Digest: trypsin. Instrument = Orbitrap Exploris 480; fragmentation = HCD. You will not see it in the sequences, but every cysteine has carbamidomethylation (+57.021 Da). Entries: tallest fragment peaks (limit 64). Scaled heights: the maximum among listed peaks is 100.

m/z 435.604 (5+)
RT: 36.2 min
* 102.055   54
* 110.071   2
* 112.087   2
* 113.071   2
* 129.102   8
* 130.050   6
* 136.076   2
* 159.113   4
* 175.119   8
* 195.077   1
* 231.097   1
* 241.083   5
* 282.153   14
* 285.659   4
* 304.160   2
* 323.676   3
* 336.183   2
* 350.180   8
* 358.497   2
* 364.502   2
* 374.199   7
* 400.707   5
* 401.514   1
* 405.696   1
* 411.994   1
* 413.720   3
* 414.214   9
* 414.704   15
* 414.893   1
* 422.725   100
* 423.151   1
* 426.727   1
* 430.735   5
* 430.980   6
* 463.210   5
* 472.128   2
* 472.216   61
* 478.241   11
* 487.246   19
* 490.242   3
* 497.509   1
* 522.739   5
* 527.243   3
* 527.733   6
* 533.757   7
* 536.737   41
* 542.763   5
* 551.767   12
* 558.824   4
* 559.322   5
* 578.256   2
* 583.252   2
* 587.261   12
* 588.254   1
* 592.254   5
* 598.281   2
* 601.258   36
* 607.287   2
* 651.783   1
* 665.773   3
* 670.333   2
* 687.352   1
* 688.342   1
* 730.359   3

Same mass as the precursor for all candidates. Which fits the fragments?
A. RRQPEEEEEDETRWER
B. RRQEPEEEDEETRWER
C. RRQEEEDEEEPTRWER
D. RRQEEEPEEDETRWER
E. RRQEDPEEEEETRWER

The answer is C. The matched b and y ions number 5 for A, 6 for B, 16 for C, 8 for D and 6 for E.

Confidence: near certain, 99%
Peak identities: 102.06 imm(E); 112.09 imm(R-NH3); 175.12 y1; 282.15 y6 3+; 285.66 b4 2+; 304.16 y2; 323.68 y4 2+; 350.18 b5 2+; 374.20 y5 2+; 405.70 b6-H2O 2+; 413.72 y6-H2O 2+; 414.21 y6-NH3 2+; 414.70 b6 2+; 422.73 y6 2+; 463.21 b7-H2O 2+; 472.22 b7 2+; 478.24 y7-H2O 2+; 487.25 y7 2+; 490.24 y3; 527.73 b8-H2O 2+; 536.74 b8 2+; 542.76 y8-H2O 2+; 551.77 y8 2+; 592.25 b9-H2O 2+; 601.26 b9 2+; 607.29 y9-H2O 2+; 665.77 b10 2+; 670.33 internal PTRWE; 730.36 y5-NH3